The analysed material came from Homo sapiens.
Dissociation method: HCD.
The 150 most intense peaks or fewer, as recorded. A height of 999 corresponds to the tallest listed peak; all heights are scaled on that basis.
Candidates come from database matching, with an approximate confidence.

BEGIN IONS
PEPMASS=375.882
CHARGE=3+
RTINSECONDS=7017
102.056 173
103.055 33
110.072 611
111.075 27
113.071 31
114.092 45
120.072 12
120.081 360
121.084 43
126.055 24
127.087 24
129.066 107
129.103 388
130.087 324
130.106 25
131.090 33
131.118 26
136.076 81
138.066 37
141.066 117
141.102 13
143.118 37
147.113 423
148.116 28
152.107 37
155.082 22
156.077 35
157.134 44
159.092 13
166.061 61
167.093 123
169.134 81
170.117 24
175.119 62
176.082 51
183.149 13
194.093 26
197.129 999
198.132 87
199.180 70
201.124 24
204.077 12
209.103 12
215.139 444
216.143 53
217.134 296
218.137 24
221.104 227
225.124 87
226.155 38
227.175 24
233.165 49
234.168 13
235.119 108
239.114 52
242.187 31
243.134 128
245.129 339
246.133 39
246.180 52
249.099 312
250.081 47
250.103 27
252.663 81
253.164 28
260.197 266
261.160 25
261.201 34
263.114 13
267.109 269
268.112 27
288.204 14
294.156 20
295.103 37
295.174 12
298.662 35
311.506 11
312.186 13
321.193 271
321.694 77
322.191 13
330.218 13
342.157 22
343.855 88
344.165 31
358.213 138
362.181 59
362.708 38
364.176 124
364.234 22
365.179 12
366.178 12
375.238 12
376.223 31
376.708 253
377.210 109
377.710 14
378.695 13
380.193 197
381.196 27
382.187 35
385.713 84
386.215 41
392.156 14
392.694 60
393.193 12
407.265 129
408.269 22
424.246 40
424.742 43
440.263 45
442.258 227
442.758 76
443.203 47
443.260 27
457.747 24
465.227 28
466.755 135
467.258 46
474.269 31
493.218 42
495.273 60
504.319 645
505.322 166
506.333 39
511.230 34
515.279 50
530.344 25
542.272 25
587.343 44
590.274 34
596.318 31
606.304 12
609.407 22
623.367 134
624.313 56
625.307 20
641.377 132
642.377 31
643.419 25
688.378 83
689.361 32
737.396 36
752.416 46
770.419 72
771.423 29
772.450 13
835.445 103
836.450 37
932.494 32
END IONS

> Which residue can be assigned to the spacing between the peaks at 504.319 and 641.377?
The spacing of 137.058 matches histidine (H), whose residue mass is 137.059.

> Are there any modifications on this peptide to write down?
Yes. Mods: deamidation on Q4.

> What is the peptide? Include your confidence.
ELLQ(+0.98)HPFLK, almost certain

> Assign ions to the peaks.
147.113 y_1 +K
260.197 y_2 +L
407.265 y_3 +F
504.319 y_4 +P
252.663 y_4²⁺
641.377 y_5 +H
321.193 y_5²⁺
770.419 y_6 +Q(+0.98)
385.713 y_6²⁺
442.258 y_7²⁺ +L
295.174 y_7³⁺
243.134 b_2 +EL
129.103 y_1-H2O
130.087 y_1-NH3
242.187 y_2-H2O
225.124 b_2-H2O
102.056 a_1
215.139 a_2
358.213 int PFL
380.193 int LQ(+0.98)H
382.187 int HPF
495.273 int HPFL
511.230 int Q(+0.98)HPF
110.072 Imm-H
120.081 Imm-F
111.075 Imm-H M+1
121.084 Imm-F M+1
130.106 y_1-H2O M+1
131.090 y_1-NH3 M+1
148.116 y_1 M+1
216.143 a_2 M+1
253.164 y_4²⁺ M+1
261.201 y_2 M+1
321.694 y_5²⁺ M+1
381.196 int LQ(+0.98)H M+1
386.215 y_6²⁺ M+1
408.269 y_3 M+1
442.758 y_7²⁺ M+1
443.260 y_7²⁺ M+2
505.322 y_4 M+1
642.377 y_5 M+1
771.423 y_6 M+1